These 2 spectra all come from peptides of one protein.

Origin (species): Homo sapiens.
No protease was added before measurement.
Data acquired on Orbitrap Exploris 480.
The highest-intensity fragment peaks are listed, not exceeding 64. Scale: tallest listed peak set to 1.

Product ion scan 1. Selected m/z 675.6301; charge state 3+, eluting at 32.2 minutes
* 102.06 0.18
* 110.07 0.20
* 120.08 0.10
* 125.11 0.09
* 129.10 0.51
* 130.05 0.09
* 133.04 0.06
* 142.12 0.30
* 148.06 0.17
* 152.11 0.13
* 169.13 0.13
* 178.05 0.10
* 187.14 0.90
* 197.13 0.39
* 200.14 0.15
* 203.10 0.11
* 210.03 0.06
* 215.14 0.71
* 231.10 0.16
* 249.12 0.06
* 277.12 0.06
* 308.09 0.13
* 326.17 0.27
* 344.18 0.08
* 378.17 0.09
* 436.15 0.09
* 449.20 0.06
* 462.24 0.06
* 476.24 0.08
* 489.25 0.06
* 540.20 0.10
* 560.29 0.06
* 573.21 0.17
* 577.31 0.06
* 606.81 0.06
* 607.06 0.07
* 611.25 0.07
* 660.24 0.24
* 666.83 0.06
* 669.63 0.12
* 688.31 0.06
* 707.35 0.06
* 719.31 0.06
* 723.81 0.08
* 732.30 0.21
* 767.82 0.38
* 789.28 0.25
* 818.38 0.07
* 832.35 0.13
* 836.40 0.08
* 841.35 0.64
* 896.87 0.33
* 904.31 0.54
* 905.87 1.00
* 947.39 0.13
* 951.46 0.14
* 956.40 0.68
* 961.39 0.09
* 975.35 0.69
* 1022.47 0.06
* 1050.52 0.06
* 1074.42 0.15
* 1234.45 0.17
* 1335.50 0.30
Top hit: LTEFAKTC(cam)VADESHAGC(cam)E
Probability: 99%
Matched peaks: y16++ = 905.87; a2 = 187.14; b2 = 215.14; y9 = 975.35; y17++ = 956.40; y15++ = 841.35; y8 = 904.31; b2-H2O = 197.13; y14++ = 767.82; y16-H2O++ = 896.87; y12 = 1335.50; b3-H2O = 326.17; y7 = 789.28; y6 = 660.24; y13++ = 732.30; immonium H = 110.07; immonium E = 102.06; y5 = 573.21; y11 = 1234.45; y1 = 148.06; TE internal = 231.10; y10 = 1074.42; AK internal = 200.14; b8 = 951.46; y15-H2O++ = 832.35; y17-H2O++ = 947.39; y2 = 308.09; precursor-H2O+++ = 669.63; TE-CO internal = 203.10; immonium F = 120.08; y1-H2O = 130.05; y4 = 436.15; TEF internal = 378.17; b8++ = 476.24; b3 = 344.18; immonium C(cam) = 133.04; TEFA internal = 449.20; KTC(cam)V internal = 489.25; EF-CO internal = 249.12; EF internal = 277.12

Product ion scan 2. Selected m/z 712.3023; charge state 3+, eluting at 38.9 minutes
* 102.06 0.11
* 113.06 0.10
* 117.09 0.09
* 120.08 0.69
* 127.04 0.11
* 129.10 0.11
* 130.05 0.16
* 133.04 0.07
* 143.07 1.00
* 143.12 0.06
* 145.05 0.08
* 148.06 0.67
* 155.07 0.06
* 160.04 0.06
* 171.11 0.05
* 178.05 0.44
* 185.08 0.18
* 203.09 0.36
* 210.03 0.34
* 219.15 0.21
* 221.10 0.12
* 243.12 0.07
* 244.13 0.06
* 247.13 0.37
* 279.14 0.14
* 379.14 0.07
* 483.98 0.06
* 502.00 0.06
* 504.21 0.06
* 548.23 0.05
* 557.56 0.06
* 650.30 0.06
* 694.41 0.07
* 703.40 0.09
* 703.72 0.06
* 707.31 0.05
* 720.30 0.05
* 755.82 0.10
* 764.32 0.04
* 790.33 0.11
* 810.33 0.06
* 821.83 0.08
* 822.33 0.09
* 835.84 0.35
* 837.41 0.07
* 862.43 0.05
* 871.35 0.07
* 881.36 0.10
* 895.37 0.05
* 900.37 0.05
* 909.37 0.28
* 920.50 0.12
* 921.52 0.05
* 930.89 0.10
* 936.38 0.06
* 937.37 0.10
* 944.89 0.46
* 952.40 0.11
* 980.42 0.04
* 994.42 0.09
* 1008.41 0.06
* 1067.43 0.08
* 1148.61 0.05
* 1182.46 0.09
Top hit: FVDKC(cam)C(cam)AADDKEAC(cam)FAVE
Probability: 99%
Matched peaks: immonium F = 120.08; y1 = 148.06; b16++ = 944.89; y2 = 247.13; b14++ = 835.84; b15++ = 909.37; a2 = 219.15; y1-H2O = 130.05; b8 = 952.40; immonium E = 102.06; b7 = 881.36; b13++ = 755.82; b10 = 1182.46; b17++ = 994.42; b9 = 1067.43; AC(cam)F internal = 379.14; immonium C(cam) = 133.04; AV-CO internal = 143.12; b6 = 810.33; DK internal = 244.13; b16-NH3++ = 936.38; b5 = 650.30; AV internal = 171.11; b15-H2O++ = 900.37; b12++ = 720.30

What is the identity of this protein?
Albumin (ALB, P02769, Bos taurus).

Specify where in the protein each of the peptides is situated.
LTEFAKTCVADESHAGCE (70-87), FVDKCCAADDKEACFAVE (577-594).

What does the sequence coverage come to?
The peptides include 36 of the 607 residues of the protein (6%).